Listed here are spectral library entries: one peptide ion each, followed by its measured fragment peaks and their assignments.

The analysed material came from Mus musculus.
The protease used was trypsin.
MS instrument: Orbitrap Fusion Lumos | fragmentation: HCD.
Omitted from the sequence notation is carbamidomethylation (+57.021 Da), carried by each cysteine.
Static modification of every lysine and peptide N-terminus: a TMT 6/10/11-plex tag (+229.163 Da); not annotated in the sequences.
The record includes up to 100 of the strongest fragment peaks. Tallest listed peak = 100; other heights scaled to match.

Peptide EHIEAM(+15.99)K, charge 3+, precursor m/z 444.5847
120.081 [2]; 136.076 [2]; 138.055 [2]
169.134 [1]; 173.092 [1]; 173.150 [1]
175.119 [1]; 178.200 [6]; 178.206 [3]
179.048 [1]; 215.139 [2] = int IE-CO; 225.637 [2]
230.160 [5]; 230.170 [25] = whole tag; 234.642 [22]
235.108 [2]; 243.134 [3] = int IE; 247.197 [2]
248.639 [10] = b2++; 251.150 [1] = int HI; 265.678 [1]
273.212 [2]; 291.184 [5]; 301.244 [1]
305.181 [2] = b3++; 306.668 [1]; 316.107 [4]
321.195 [2]; 331.218 [9] = a1+; 345.225 [1]
355.705 [3]; 359.029 [4]; 359.213 [41] = b1+
369.703 [7] = b4++; 376.276 [27] = y1+; 382.218 [1]
386.260 [1]; 452.282 [2]; 453.166 [1]
459.313 [19] = y2-CH4SO+; 468.277 [24] = a2+; 473.328 [2]
474.267 [1]; 489.360 [1]; 496.272 [100] = b2+
503.325 [1]; 523.311 [3] = y2+; 530.350 [24] = y3-CH4SO+
573.356 [1]; 579.323 [1]; 581.361 [3] = a3+
594.348 [6] = y3+; 609.355 [7] = b3+; 641.381 [12]
659.392 [18] = y4-CH4SO+; 705.380 [1] = y4-H2O+; 723.389 [2] = y4+
738.397 [3] = b4+; 772.474 [2] = y5-CH4SO+
Estimated confidence: secure, 98%

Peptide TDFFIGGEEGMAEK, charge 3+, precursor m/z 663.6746
120.081 [7] = immonium F; 133.043 [4]; 136.076 [96]
166.086 [11]; 178.202 [15]; 183.113 [3]
183.149 [21]; 184.072 [3]; 199.180 [35]
207.113 [8]; 211.144 [8]; 227.175 [20]
230.059 [3]; 230.170 [30] = whole tag; 235.108 [9]
235.144 [11]; 249.160 [3]; 263.139 [7]
265.118 [7]; 272.070 [5]; 275.081 [16]
277.155 [5]; 282.181 [10]; 290.081 [3]
293.113 [14]; 294.681 [12]; 308.160 [3]
313.244 [3]; 325.187 [5]; 326.681 [7]
329.166 [3]; 334.176 [3]; 344.216 [5]
372.134 [4]; 375.273 [3]; 376.276 [81] = y1+
386.113 [7]; 388.165 [3]; 390.239 [4]
395.265 [3]; 396.224 [3]; 404.123 [5]
406.198 [4]; 410.174 [3]; 417.250 [3]
445.245 [3]; 446.246 [7] = b2+; 453.144 [8]
457.222 [3]; 476.178 [3]; 487.308 [15] = y2-H2O+
505.318 [86] = y2+; 515.303 [5]; 518.350 [3]
519.281 [6]; 522.165 [3]; 550.161 [3]
561.332 [14]; 567.187 [10]; 571.330 [3]
576.355 [13] = y3+; 587.351 [3]; 588.355 [100]
593.313 [8] = b3+; 614.261 [2]; 652.354 [52]
665.348 [5]; 679.312 [5]; 680.270 [4]
687.424 [38]; 702.345 [5]; 712.386 [4] = a4+
732.302 [4]; 740.381 [20] = b4+; 748.334 [5]
751.421 [14]; 760.297 [3]; 764.416 [8] = y5+
776.329 [8]; 777.329 [9]; 793.354 [27]
848.361 [3]; 850.486 [29]; 853.465 [11] = b5+
873.383 [3]; 874.384 [3]; 890.406 [6]
910.487 [5] = b6+; 914.485 [11]; 921.523 [37]
961.441 [3]; 962.443 [3]; 967.507 [8] = b7+
985.521 [13]; 1034.608 [3]; 1075.530 [5]
1096.549 [4] = b8+; 1131.658 [4]; 1132.662 [8]
1282.612 [3] = b10+
Estimated confidence: secure, 99%

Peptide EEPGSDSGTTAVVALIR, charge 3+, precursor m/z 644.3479
132.081 [4]; 141.102 [26]; 145.097 [3] = int TA-CO
158.092 [4] = y1-NH3+; 159.092 [11]; 167.082 [4]
171.113 [5] = int AV; 173.092 [5] = int TA; 175.119 [32] = y1+
178.199 [6]; 178.206 [5]; 185.056 [3] = int SD-H2O
185.092 [8]; 187.087 [8]; 203.066 [3] = int SD
214.119 [3]; 224.103 [7]; 228.098 [4]
230.170 [8] = whole tag; 270.182 [6] = int AVV; 271.177 [8] = y2-NH3+
272.176 [16]; 284.197 [4] = int VAL; 288.203 [6] = y2+
300.171 [7]; 311.135 [4]; 331.218 [3] = a1+
339.130 [4]; 341.218 [3] = int AVVA; 357.141 [7] = int PGSD
359.213 [15] = b1+; 376.276 [4]; 384.261 [4] = y3-NH3+
401.287 [9] = y3+; 426.162 [4]; 448.204 [4]
457.209 [3]; 460.261 [10] = a2+; 470.245 [3] = b2-H2O+
472.325 [31] = y4+; 486.221 [3]; 488.256 [73] = b2+
500.356 [19]; 507.316 [3]; 545.314 [3]
564.266 [3]; 568.758 [3]; 569.259 [4]
571.393 [56] = y5+; 573.271 [4]; 577.762 [9]
578.264 [14]; 585.309 [4] = b3+; 586.769 [5]
587.269 [7]; 599.283 [4]; 599.785 [4]
613.782 [4]; 614.335 [4] = a4+; 615.382 [10]
622.788 [3]; 624.319 [3] = b4-H2O+; 642.330 [28] = b4+
670.461 [46] = y6+; 701.367 [6] = a5+; 711.351 [9] = b5-H2O+
729.362 [18] = b5+; 741.498 [38] = y7+; 744.425 [6]
757.465 [5]; 799.422 [8]; 826.378 [5] = b6-H2O+
831.457 [19]; 842.545 [27] = y8+; 844.388 [49] = b6+
886.508 [6]; 902.494 [19]; 912.505 [6]
931.420 [16] = b7+; 943.593 [6] = y9+; 944.538 [3]
944.597 [7] = y9+ isotope; 970.430 [4] = b8-H2O+; 971.515 [6]
982.603 [3] = y10-H2O+; 983.607 [4]; 988.441 [21] = b8+
989.525 [100]; 1000.614 [8] = y10+; 1001.618 [9] = y10+ isotope
1071.479 [6] = b9-H2O+; 1088.648 [4]; 1089.489 [3] = b9+
1090.492 [4] = b9+ isotope; 1114.618 [3]; 1131.604 [4]
1133.614 [4]; 1134.611 [6]; 1172.526 [3] = b10-H2O+
1175.605 [6]
Estimated confidence: secure, 99%

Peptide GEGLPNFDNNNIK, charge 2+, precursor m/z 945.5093
120.081 [2] = immonium F; 144.964 [3]; 167.081 [2]
173.149 [4]; 178.202 [42]; 186.153 [4]
188.159 [2]; 200.092 [5]; 200.103 [5]
212.066 [2]; 212.103 [11] = int PN; 229.093 [3] = int NN
230.161 [3]; 230.170 [73] = whole tag; 259.197 [5] = a1+
271.128 [6]; 287.192 [11] = b1+; 313.243 [4]
359.249 [2] = y1-NH3+; 376.276 [70] = y1+; 386.260 [5]
388.240 [20] = a2+; 399.187 [5]; 416.234 [37] = b2+
445.261 [12] = a3+; 472.253 [3] = int LPNF; 473.256 [76] = b3+
474.198 [10] = int PNFD; 489.360 [21] = y2+; 542.351 [3]
558.345 [94] = a4+; 568.330 [3] = b4-H2O+; 571.216 [3]
586.340 [100] = b4+; 586.373 [5] = y3-NH3+; 588.241 [4] = int PNFDN
603.403 [15] = y3+; 633.359 [21]; 683.393 [6] = b5+
685.259 [6]; 700.419 [4] = y4-NH3+; 702.285 [6] = int PNFDNN
717.446 [14] = y4+; 769.437 [4] = a6+; 797.435 [27] = b6+
799.302 [7]; 814.462 [9] = y5-NH3+; 816.329 [7]
831.489 [42] = y5+; 901.413 [3]; 912.387 [6]
912.467 [3]; 916.508 [9]; 923.003 [2]
929.411 [6]; 929.487 [3] = y6-NH3+; 936.506 [8] = prec-H2O++
936.996 [21] = prec-NH3++; 943.508 [2]; 961.534 [4]
1034.907 [2]; 1040.921 [2]; 1050.489 [3]
1058.543 [2]; 1059.530 [39] = b8+; 1075.516 [3]
1076.558 [4] = y7-NH3+; 1093.584 [14] = y7+; 1132.542 [3]
1133.528 [2]; 1147.551 [4]; 1149.564 [4]
1173.574 [15] = b9+; 1190.600 [7] = y8-NH3+; 1207.624 [8] = y8+
1218.596 [5]; 1269.638 [2]; 1270.619 [4]
1286.665 [7] = y9-H2O+; 1287.644 [26] = y9-NH3+; 1304.678 [71] = y9+
1356.644 [2]; 1373.668 [3] = a11+; 1384.635 [4] = b11-NH3+
1401.657 [21] = b11+; 1430.738 [2]; 1474.781 [10] = y11+
1486.746 [4] = a12+; 1514.742 [9] = b12+; 1532.760 [2]
1581.769 [2]; 1660.847 [4]; 1700.837 [5]
1714.862 [8]; 1717.869 [9]; 1721.695 [3]
1731.885 [7]; 1732.884 [14]; 1734.896 [12]
1735.892 [17]
Estimated confidence: secure, 99%

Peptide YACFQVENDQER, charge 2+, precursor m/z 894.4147
120.081 [14] = immonium F; 136.076 [7] = immonium Y; 137.722 [4]
138.055 [7]; 148.055 [4]; 149.202 [4]
151.192 [4]; 152.057 [7]; 155.126 [5]
158.092 [11] = y1-NH3+; 164.609 [5]; 171.149 [5]
173.149 [8]; 174.160 [43]; 175.119 [48] = y1+
176.159 [7]; 178.199 [66]; 178.206 [47]
186.153 [5]; 188.159 [5]; 200.139 [6]
227.102 [5]; 228.134 [5]; 229.253 [5]
230.170 [100] = whole tag; 232.274 [5]; 235.618 [4]
241.082 [8]; 242.186 [9]; 244.092 [6]
267.412 [5]; 276.134 [5]; 331.318 [6]
365.239 [32] = a1+; 365.934 [6]; 376.276 [18]
391.225 [5]; 393.234 [48] = b1+; 415.194 [8] = y3-NH3+
432.220 [70] = y3+; 436.166 [6] = int CFQ; 436.275 [9] = a2+
464.271 [27] = b2+; 478.274 [10]; 508.261 [11]
513.194 [5]; 530.221 [8] = y4-NH3+; 531.954 [6]
547.247 [10] = y4+; 596.307 [18] = a3+; 624.302 [32] = b3+
625.823 [6]; 661.290 [19] = y5+; 677.767 [6]
678.110 [6]; 734.356 [14]; 743.376 [9] = a4+
771.371 [21] = b4+; 785.427 [6]; 788.395 [9]
790.331 [12] = y6+; 805.394 [7]; 836.331 [6]
838.932 [9]; 858.484 [8]; 871.436 [11] = a5+
872.065 [7]; 886.402 [13]; 886.989 [7]
889.399 [10] = y7+; 899.429 [49] = b5+; 955.539 [8]
971.503 [8]; 977.075 [6]; 998.497 [13] = b6+
999.499 [17]; 1017.458 [9] = y8+; 1018.459 [11] = y8+ isotope
1067.410 [6]; 1127.540 [8] = b7+; 1128.545 [14]
1165.529 [18]; 1179.602 [6]; 1242.589 [8]
1314.085 [6]; 1324.563 [10] = y10+; 1325.562 [27]
1357.612 [24]; 1395.600 [10] = y11+; 1396.598 [46]
1559.661 [36]; 1613.679 [7]; 1614.678 [15]
1616.679 [8]; 1630.699 [34]; 1631.694 [65]
1634.705 [60]
Estimated confidence: secure, 99%

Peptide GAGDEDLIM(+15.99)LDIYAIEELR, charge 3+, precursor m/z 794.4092
120.081 [3]; 136.076 [5] = immonium Y; 141.102 [1]
157.134 [1]; 158.092 [3] = y1-NH3+; 169.097 [2]
169.133 [2]; 175.119 [9] = y1+; 178.199 [15]
178.206 [12]; 180.102 [4]; 197.128 [2]
201.123 [3] = int DL-CO; 215.139 [2] = int IE-CO; 227.067 [1] = int DE-H2O
229.118 [3] = int DL; 230.170 [4] = whole tag; 233.132 [4] = int IM(+15.99)-CO
235.108 [2] = int YA; 243.134 [2] = int IE; 245.077 [2] = int DE
259.092 [2] = int EE; 261.127 [11] = int IM(+15.99); 267.150 [1]
271.177 [4] = y2-NH3+; 277.155 [1] = int IY; 284.124 [2]
288.203 [13] = y2+; 294.145 [1]; 312.155 [3]
342.129 [2]; 348.192 [3] = int IYA; 358.229 [3] = b2+
372.177 [2] = int IEE; 376.154 [10] = int M(+15.99)LD; 376.276 [4]
387.678 [1]; 392.182 [1] = int DIY; 415.250 [2] = b3+
417.246 [7] = y3+; 423.194 [3]; 425.239 [1]
444.219 [3]; 463.219 [3] = int DIYA; 478.260 [2]
489.238 [2] = int DLIM(+15.99); 500.761 [3]; 530.277 [18] = b4+
536.306 [3]; 546.289 [8] = y4+; 574.278 [1]
574.781 [3]; 585.326 [2]; 635.375 [2]
642.343 [1] = y5-NH3+; 656.337 [2]; 656.837 [5]
659.320 [9] = b5+; 659.373 [8] = y5+; 702.365 [1]
713.382 [2] = y6-NH3+; 730.409 [14] = y6+; 756.337 [2] = b6-H2O+
773.342 [2]; 774.347 [100] = b6+; 774.401 [3]
828.371 [2]; 859.436 [6] = a7+; 869.420 [2] = b7-H2O+
887.431 [54] = b7+; 893.473 [26] = y7+; 894.409 [1]
894.476 [27] = y7+ isotope; 969.928 [3]; 972.521 [3] = a8+
973.522 [3] = a8+ isotope; 982.506 [2] = b8-H2O+; 1000.515 [19] = b8+
1001.518 [21] = b8+ isotope; 1006.557 [16] = y8+; 1007.560 [19] = y8+ isotope
1083.554 [2] = b9-CH4SO+; 1121.584 [16] = y9+; 1122.587 [22] = y9+ isotope
1147.551 [2] = b9+; 1148.554 [3] = b9+ isotope; 1155.564 [2]
1234.668 [7] = y10+; 1235.671 [16]; 1248.625 [1]
1311.663 [2] = b11-CH4SO+; 1312.669 [2] = b11-CH4SO+ isotope; 1317.705 [9] = y11-CH4SO+
1318.707 [15]; 1375.661 [1] = b11+; 1376.663 [2]
1382.707 [3]; 1431.791 [1]; 1432.794 [2]
1952.030 [2]
Estimated confidence: secure, 99%